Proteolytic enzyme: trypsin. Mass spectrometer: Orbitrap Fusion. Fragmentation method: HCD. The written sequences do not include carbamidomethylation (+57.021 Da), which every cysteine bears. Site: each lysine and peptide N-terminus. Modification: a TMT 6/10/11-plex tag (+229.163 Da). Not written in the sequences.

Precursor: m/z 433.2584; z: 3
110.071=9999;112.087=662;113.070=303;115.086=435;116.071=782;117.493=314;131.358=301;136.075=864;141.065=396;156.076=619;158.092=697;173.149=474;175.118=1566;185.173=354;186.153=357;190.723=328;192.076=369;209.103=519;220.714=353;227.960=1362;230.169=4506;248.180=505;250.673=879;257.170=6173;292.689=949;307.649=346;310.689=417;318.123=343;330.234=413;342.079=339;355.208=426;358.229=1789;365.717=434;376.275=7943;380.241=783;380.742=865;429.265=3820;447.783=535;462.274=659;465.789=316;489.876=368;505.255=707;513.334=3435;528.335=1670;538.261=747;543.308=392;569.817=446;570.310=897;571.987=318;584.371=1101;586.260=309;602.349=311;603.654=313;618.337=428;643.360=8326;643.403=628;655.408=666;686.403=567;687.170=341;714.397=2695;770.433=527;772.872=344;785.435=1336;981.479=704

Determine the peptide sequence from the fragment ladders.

Neutral mass 1296.753 Da (precursor m/z 433.2584, 3+).

y ladder, starting at 19.018 for water plus a proton, read from the C-terminus:
y1 376.275: +357.257 = K(+229.16)
y2 513.334: +137.059 = H
y3 584.371: +71.037 = A
y4 655.408: +71.037 = A
y5 770.433: +115.025 = D
Interval from the last y ion to the full peptide (MH+): 527.33 = unidentified residues

b series, N-terminal end first, starting from the mass of a proton (1.007):
b1 358.229: +357.222 = Q with the terminal +229.16
b2 429.265: +71.036 = A
b3 528.335: +99.070 = V
b4 643.360: +115.025 = D
b5 714.397: +71.037 = A
b6 785.435: +71.038 = A
Last b ion to MH+ minus water: 494.32 = a gap that fits H + K(+229.16) (order open)

With a calculated mass of 1296.756 Da, QAVDAAHK is the matched peptide.

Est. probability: 0.99
Fragment matches:
110.071 H immonium
643.360 b4+
376.275 y1+
257.170 y2++
230.169 cleaved tag
429.265 b2+
513.334 y2+
714.397 b5+
358.229 b1+
528.335 b3+
785.435 b6+
584.371 y3+
292.689 y3++
655.408 y4+
686.403 a5+
770.433 y5+
209.103 int(AH)
330.234 a1+